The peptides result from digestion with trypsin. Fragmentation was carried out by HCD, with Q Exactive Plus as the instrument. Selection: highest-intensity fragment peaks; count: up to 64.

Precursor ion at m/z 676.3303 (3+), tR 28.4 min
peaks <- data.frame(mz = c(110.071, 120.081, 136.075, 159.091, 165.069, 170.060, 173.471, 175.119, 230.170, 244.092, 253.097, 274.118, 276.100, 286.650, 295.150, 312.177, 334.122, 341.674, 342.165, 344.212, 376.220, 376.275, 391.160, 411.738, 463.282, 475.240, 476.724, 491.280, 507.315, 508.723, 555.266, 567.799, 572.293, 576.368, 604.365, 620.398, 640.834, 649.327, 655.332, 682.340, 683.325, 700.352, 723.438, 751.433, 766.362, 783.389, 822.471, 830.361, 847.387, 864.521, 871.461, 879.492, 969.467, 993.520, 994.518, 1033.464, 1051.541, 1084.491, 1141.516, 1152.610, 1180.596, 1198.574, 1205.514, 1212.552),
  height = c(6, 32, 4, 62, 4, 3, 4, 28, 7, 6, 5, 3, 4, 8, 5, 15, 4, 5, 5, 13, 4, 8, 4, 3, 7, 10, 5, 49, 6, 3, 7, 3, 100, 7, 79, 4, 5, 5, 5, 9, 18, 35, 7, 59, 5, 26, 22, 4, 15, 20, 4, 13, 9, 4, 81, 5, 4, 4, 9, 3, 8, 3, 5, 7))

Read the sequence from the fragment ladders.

The precursor ion at m/z 676.3303 carries charge 3+, so its neutral mass is 2025.969 Da.

y ions, from the C-terminus, starting at water plus a proton (19.018):
y1 175.119: +156.101 = R
y2 312.177: +137.058 = H
y3 475.240: +163.063 = Y
y4 572.293: +97.053 = P
y5 700.352: +128.059 = Q
y6 847.387: +147.035 = M(+15.99)
y7 1033.464: +186.077 = W
y9 1205.514: +172.050 = tentatively D + G, order unknown
Going from the last y ion to the whole peptide (MH+): 821.46 = an unassigned stretch

b ions: N-terminus first, starting mass one proton (1.007):
b1 344.212: +343.205 = N with the terminal +229.16
b2 491.280: +147.068 = F
b3 604.365: +113.085 = L/I
b4 751.433: +147.068 = F
b5 822.471: +71.038 = A
b6 879.492: +57.021 = G
b7 994.518: +115.026 = D
b8 1180.596: +186.078 = W

The peptide that matches is (+229.16)-NFLFAGDWM(+15.99)QPYHR, with a calculated mass of 2025.972 Da. The masses do not tell L from I, so that choice is not read from the ladders.

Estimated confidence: 99%
Fragment assignments: 110.071: Imm-H; 120.081: Imm-F; 136.075: Imm-Y; 159.091: Imm-W; 175.119: y1; 230.170: whole tag; 244.092: int. AGD; 276.100: int. M(+15.99)Q; 286.650: y4²⁺; 295.150: y2-NH3; 312.177: y2; 334.122: int. WM(+15.99); 342.165: y5-NH3²⁺; 344.212: b1; 391.160: int. FAGD; 463.282: a2; 475.240: y3; 491.280: b2; 508.723: y7-NH3²⁺; 555.266: y4-NH3; 572.293: y4; 576.368: a3; 604.365: b3; 683.325: y5-NH3; 700.352: y5; 723.438: a4; 751.433: b4; 783.389: y6-CH4SO; 822.471: b5; 830.361: y6-NH3; 847.387: y6; 879.492: b6; 969.467: y7-CH4SO; 994.518: b7; 1033.464: y7; 1084.491: y8-CH4SO; 1141.516: y9-CH4SO; 1180.596: b8; 1205.514: y9; 1212.552: y10-CH4SO